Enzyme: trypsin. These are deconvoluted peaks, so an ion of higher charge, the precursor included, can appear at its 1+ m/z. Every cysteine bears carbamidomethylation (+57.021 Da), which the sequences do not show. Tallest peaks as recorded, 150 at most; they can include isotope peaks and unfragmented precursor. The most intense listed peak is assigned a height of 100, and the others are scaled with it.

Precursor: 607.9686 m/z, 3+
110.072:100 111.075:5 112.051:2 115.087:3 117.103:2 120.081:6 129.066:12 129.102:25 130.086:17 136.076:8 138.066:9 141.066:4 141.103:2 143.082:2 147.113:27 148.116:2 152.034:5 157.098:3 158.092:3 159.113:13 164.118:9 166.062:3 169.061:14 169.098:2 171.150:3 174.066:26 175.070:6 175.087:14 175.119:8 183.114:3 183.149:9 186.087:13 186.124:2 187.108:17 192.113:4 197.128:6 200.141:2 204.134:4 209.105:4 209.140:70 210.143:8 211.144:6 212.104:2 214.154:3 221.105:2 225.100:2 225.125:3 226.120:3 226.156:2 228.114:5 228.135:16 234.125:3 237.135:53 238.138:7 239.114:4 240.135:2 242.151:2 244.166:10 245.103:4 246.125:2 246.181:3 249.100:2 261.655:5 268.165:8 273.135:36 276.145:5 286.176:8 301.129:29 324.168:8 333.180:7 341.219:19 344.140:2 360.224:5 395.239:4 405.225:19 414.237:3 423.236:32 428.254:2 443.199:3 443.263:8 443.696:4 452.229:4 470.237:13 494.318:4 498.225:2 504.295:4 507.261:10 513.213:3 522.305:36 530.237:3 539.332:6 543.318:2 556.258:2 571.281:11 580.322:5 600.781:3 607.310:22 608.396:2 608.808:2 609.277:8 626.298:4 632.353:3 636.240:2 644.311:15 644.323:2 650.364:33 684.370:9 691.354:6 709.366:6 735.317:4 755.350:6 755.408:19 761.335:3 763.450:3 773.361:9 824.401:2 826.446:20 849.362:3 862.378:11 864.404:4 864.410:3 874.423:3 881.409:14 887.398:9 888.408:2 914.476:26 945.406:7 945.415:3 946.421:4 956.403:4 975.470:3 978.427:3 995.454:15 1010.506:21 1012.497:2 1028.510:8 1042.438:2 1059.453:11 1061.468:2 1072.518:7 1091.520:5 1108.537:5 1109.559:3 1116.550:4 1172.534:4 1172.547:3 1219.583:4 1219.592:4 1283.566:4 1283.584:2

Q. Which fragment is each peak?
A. y1 at 147.113, y2 at 246.181, y3 at 360.224, y4 at 507.261, y5 at 644.323, y6 at 773.361, y8 at 945.406, y9 at 1059.453, y9^2 at 530.237, y10 at 1172.534, b2 at 237.135, b3 at 324.168, b4 at 423.236, b5 at 522.305, b5^2 at 261.655, b6 at 650.364, b7 at 763.450, y1-H2O at 129.102, y1-NH3 at 130.086, y4-CH4SO at 443.263, y5-CH4SO at 580.322, y6-CH4SO at 709.366, y6-H2O at 755.350, y8-CH4SO at 881.409, y9-CH4SO at 995.454, y10-CH4SO at 1108.537, y11-NH3 at 1283.566, b4-H2O at 405.225, b5-H2O at 504.295, b6-H2O at 632.353, a2 at 209.140, a4 at 395.239, internal-VS-CO at 159.113, internal-VS-H2O at 169.098, internal-VS at 187.108, internal-VQ-CO at 200.141, internal-QL-CO at 214.154, internal-VQ at 228.135, internal-QL at 242.151, internal-VSV-H2O at 268.165, internal-VSV at 286.176, internal-VQL at 341.219, internal-SVVQ at 414.237, imm H at 110.072, imm H+i at 111.075, y1+i at 148.116, a2+i at 210.143, b2+i at 238.138

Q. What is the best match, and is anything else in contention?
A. HVSVVQLNGDEHM(ox)NVK - 0.99